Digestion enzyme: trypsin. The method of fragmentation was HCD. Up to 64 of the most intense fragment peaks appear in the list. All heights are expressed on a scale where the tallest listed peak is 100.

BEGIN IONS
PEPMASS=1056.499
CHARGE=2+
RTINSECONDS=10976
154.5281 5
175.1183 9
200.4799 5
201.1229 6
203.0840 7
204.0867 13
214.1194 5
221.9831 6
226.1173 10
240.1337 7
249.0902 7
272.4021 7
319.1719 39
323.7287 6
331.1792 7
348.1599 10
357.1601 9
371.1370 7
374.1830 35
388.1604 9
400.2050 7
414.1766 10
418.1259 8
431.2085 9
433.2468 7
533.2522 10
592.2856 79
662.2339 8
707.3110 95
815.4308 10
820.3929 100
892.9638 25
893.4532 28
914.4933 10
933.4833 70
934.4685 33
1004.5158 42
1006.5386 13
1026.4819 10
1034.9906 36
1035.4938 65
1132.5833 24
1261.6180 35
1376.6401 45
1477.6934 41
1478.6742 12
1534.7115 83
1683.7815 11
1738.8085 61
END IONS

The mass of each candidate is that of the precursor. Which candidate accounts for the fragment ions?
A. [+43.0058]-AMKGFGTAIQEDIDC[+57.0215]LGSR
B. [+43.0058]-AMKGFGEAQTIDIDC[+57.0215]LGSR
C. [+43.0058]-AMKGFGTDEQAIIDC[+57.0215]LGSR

Which one? C, [+43.0058]-AMKGFGTDEQAIIDC[+57.0215]LGSR. b and y ions with a match: 11 for A, 10 for B and 15 for C.

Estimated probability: 98%
Peak assignments:
y1: 175.1183
y3: 319.1719
b3-NH3: 357.1601
b3: 374.1830
b4-NH3: 414.1766
b4: 431.2085
y5: 592.2856
y6: 707.3110
y7: 820.3929
y8: 933.4833
y9: 1004.5158
y10: 1132.5833
y11: 1261.6180
y12: 1376.6401
y13: 1477.6934
y14: 1534.7115
y16: 1738.8085